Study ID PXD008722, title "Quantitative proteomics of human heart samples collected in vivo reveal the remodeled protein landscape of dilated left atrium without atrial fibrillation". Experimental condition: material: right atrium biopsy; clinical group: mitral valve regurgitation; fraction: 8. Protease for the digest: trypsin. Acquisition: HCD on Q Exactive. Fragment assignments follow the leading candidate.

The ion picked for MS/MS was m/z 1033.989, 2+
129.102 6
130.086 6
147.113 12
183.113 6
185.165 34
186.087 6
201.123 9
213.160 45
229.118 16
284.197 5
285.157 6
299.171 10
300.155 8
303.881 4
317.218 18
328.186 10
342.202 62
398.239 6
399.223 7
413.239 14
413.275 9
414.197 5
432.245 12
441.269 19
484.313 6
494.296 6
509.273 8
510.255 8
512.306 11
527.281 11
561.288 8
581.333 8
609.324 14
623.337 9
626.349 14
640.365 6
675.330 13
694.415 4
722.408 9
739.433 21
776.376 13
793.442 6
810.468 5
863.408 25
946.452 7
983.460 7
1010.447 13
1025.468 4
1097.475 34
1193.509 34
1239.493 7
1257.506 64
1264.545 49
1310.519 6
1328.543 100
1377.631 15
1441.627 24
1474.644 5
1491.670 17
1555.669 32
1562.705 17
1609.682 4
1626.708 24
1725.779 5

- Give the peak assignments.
  y1: 147.11
y3: 317.22
y4: 432.25
y5: 561.29
y6: 675.33
y7: 776.38
y8: 863.41
y9: 1010.45
y10: 1097.48
y11: 1257.51
y12: 1328.54
y13: 1441.63
y14: 1555.67
y15: 1626.71
y16: 1725.78
b2: 213.16
b3: 342.20
b4: 441.27
b5: 512.31
b6: 626.35
b7: 739.43
b8: 810.47
y1-H2O: 129.10
y1-NH3: 130.09
y9-CH4SO: 946.45
y11-CH4SO: 1193.51
y11-H2O: 1239.49
y12-CH4SO: 1264.55
y13-CH4SO: 1377.63
y14-CH4SO: 1491.67
y15-CH4SO: 1562.71
y15-NH3: 1609.68
b5-H2O: 494.30
b6-NH3: 609.32
b7-NH3: 722.41
b8-NH3: 793.44
a2: 185.17
a4: 413.28
a5: 484.31
precursor-NH3(2+): 1025.47
AN internal: 186.09
VE-CO internal: 201.12
VE internal: 229.12
VAN internal: 285.16
ANL internal: 299.17
EVA internal: 300.16
VEV internal: 328.19
VANL internal: 398.24
VEVA internal: 399.22
EVAN internal: 414.20

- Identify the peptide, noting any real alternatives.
  LVEVANLAC[+57.0215]SM[+15.9949]STNEDGIK
Chance of being right: 0.99
Other contenders: n/a